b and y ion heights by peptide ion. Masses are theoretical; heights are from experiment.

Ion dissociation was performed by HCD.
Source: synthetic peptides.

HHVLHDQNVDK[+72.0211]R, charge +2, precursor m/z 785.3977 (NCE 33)
275.1251 511 b2+
375.2350 999 y2+
1083.5177 549 y8+
1196.6018 956 y9+

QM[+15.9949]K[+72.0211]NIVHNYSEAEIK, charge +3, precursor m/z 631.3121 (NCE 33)
147.1128 999 y1+
260.1969 811 y2+
276.1013 218 b2+
389.2395 108 y3+
460.2766 220 y4+
476.2173 43 b3+
545.7618 818 y9++
589.3192 96 y5+
590.2603 80 b4+
595.2960 193 y10++
608.7926 52 b9++
651.8381 174 y11++
652.3086 64 b10++
676.3512 390 y6+
708.8595 264 y12++
752.3484 57 b12++
802.4128 80 b6+
808.9175 397 y13++
839.4146 359 y7+
882.4352 70 y14++
953.4575 732 y8+
1090.5164 507 y9+
1189.5848 117 y10+

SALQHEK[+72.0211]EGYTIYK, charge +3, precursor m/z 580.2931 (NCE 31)
147.1128 560 y1+
159.0764 999 b2+
272.1605 133 b3+
310.1761 782 y2+
400.2191 16 b4+
423.2602 197 y3+
433.7220 14 b7++
498.2433 17 b8++
524.3079 277 y4+
526.7540 27 b9++
537.2780 62 b5+
537.2793 62 y8++
601.8006 14 y9++
666.3206 68 b6+
670.3301 565 y10++
687.3712 80 y5+
734.3594 130 y11++
744.3926 355 y6+
790.9014 629 y12++
826.4199 230 y13++
866.4366 95 b7+
873.4352 126 y7+
1073.5514 161 y8+
1202.5940 154 y9+
1316.6117 7 b11+
1339.6528 113 y10+

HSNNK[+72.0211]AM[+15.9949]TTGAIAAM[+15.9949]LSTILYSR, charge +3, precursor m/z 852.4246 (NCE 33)
175.1190 182 y1+
225.0982 45 b2+
262.1510 171 y2+
327.1537 53 b5++
339.1411 35 b3+
362.6723 73 b6++
425.2143 349 y3+
436.1900 175 b7++
453.1841 47 b4+
486.7138 77 b8++
537.2377 44 b9++
538.2984 353 y4+
550.2944 28 y9++
565.7484 204 b10++
601.2670 358 b11++
651.3824 206 y5+
653.3002 182 b5+
657.8090 152 b12++
693.3275 247 b13++
724.3373 285 b6+
728.8461 119 b14++
752.4301 329 y6+
802.3638 51 b15++
839.4622 999 y7+
858.9058 30 b16++
871.3727 219 b7+
952.5462 634 y8+
972.4203 90 b8+
1073.4680 69 b9+
1099.5817 335 y9+
1130.4895 109 b10+
1170.6188 373 y10+
1201.5266 749 b11+
1241.6559 370 y11+
1314.6107 193 b12+
1354.7399 70 y12+
1385.6478 108 b13+
1425.7770 23 y13+
1456.6849 82 b14+
1482.7985 44 y14+
1603.7203 22 b15+

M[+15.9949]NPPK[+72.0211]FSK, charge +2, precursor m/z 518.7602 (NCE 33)
147.1128 36 y1+
234.1448 61 y2+
262.0856 241 b2+
339.6947 11 y5++
359.1384 34 b3+
381.2133 73 y3+
388.2211 210 y6++
445.2425 30 y7++
456.1911 8 b4+
581.3293 68 y4+
678.3821 414 y5+
775.4349 999 y6+
889.4778 49 y7+

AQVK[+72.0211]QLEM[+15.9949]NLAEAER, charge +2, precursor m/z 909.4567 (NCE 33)
175.1190 455 y1+
200.1030 999 b2+
299.1714 376 b3+
304.1616 83 y2+
375.1987 237 y3+
499.2875 117 b4+
504.2412 226 y4+
575.2784 266 y5+
688.3624 98 y6+
802.4053 232 y7+
949.4407 101 y8+
1078.4834 253 y9+
1191.5674 211 y10+
1319.6260 225 y11+
1519.7421 128 y12+

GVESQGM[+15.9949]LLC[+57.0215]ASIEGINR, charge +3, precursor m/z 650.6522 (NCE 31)
157.0972 481 b2+
175.1190 432 y1+
286.1397 187 b3+
289.1619 185 y2+
351.2007 43 y6++
373.1718 118 b4+
394.7167 17 y7++
402.2459 39 y3+
459.2674 731 y4+
501.2303 54 b5+
558.2518 30 b6+
588.3100 999 y5+
701.3940 301 y6+
705.2872 121 b7+
788.4261 480 y7+
818.3713 220 b8+
859.4632 516 y8+
931.4553 237 b9+
1019.4938 9 y9+
1091.4860 8 b10+

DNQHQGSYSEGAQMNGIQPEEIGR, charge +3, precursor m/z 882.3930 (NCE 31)
175.1190 52 y1+
230.0771 3 b2+
232.1404 253 y2+
302.1585 16 y5++
345.2245 127 y3+
350.6848 109 y6++
358.1357 11 b3+
384.1570 6 b7++
465.6887 15 b8++
471.2562 5 y8++
474.2671 88 y4+
495.1946 89 b4+
509.2047 22 b9++
573.7260 24 b10++
602.2367 54 b11++
603.3097 31 y5+
623.2532 95 b5+
637.7552 36 b12++
680.2747 53 b6+
686.3379 13 y12++
700.3624 999 y6+
701.7845 44 b13++
721.8564 5 y13++
750.3672 6 y14++
767.3048 54 b14++
767.3067 54 b7+
828.4210 407 y7+
852.8370 55 b16++
930.3701 85 b8+
941.5051 95 y8+
973.4083 3 b18++
998.5266 235 y9+
1017.4020 47 b9+
1112.5695 283 y10+
1146.4447 63 b10+
1150.9773 1 b21++
1203.4661 77 b11+
1243.6100 161 y11+
1274.5032 135 b12+
1371.6686 8 y12+
1402.5618 68 b13+
1499.7271 8 y14+
1533.6023 5 b14+
1647.6453 12 b15+
1704.6667 17 b16+
1817.7507 9 b17+
1945.8093 9 b18+

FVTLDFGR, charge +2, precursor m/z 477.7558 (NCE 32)
175.1190 410 y1+
232.1404 101 y2+
247.1441 227 b2+
247.6215 3 y4++
348.1918 42 b3+
379.2088 370 y3+
494.2358 115 y4+
576.3028 9 b5+
607.3198 124 y5+
708.3675 999 y6+
807.4359 69 y7+

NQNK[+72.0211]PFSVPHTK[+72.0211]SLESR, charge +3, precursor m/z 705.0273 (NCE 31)
175.1190 563 y1+
243.1088 596 b2+
262.1510 477 y2+
279.1375 31 b4++
357.1517 299 b3+
401.1981 30 b6++
504.2776 85 y4+
515.2698 131 y8++
557.2678 282 b4+
563.7962 524 y9++
591.3097 80 y5+
611.3042 19 b10++
613.3304 298 y10++
654.3206 11 b5+
656.8464 274 y11++
730.3806 284 y12++
778.9070 999 y13++
791.4258 61 y6+
878.9650 117 y14++
888.4210 39 b7+
892.4734 74 y7+
935.9865 22 y15++
1029.5323 20 y8+
1126.5851 646 y9+
1312.6855 165 y11+
1459.7540 26 y12+
1556.8068 34 y13+

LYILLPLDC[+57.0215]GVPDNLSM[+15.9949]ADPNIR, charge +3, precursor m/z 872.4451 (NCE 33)
175.1190 78 y1+
277.1547 449 b2+
288.2030 19 y2+
390.2387 470 b3+
402.2459 10 y3+
416.7027 13 y7++
460.2187 10 y8++
499.2987 999 y4+
503.3228 248 b4+
616.4069 50 b5+
679.8221 108 y12++
685.3628 115 y6+
713.4596 17 b6+
729.3563 5 y13++
832.3982 87 y7+
919.4302 249 y8+
1032.5143 47 y9+
1146.5571 56 y10+
1261.5841 29 y11+
1358.6368 321 y12+
1469.7709 5 b13+
1514.7268 13 y14+
1583.8138 11 b14+

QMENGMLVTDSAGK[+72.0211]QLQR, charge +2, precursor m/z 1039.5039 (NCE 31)
175.1190 899 y1+
260.1064 335 b2+
303.1775 261 y2+
389.1489 265 b3+
416.2616 312 y3+
544.3202 605 y4+
801.4577 745 y6+
872.4948 313 y7+
903.4063 24 b8+
959.5269 999 y8+
1074.5538 322 y9+
1175.6014 934 y10+
1206.5129 72 b11+
1274.6699 773 y11+
1387.7540 312 y12+
1518.7944 100 y13+

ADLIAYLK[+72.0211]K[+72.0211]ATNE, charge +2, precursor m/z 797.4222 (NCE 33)
148.0604 105 y1+
187.0713 138 b2+
262.1034 340 y2+
300.1554 999 b3+
363.1510 99 y3+
413.2395 314 b4+
484.2766 174 b5+
647.3399 167 b6+
834.4203 63 y6+
960.5400 100 b8+

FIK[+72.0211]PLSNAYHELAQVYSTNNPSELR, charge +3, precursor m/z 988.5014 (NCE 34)
175.1190 285 y1+
261.1598 213 b2+
288.2030 246 y2+
417.2456 64 y3+
461.2758 653 b3+
504.2776 53 y4+
558.3286 48 b4+
601.3304 443 y5+
715.3734 151 y6+
829.4163 220 y7+
929.4581 97 y16++
930.4639 335 y8+
1010.9898 42 y17++
1017.4960 615 y9+
1147.0458 93 y20++
1180.5593 999 y10+
1252.1143 455 y22++
1279.6277 407 y11+
1352.1722 111 y23++
1407.6863 301 y12+
1408.7144 265 y24++
1478.7234 381 y13+
1556.8108 49 b13+
1591.8075 261 y14+
1720.8501 235 y15+
1857.9089 152 y16+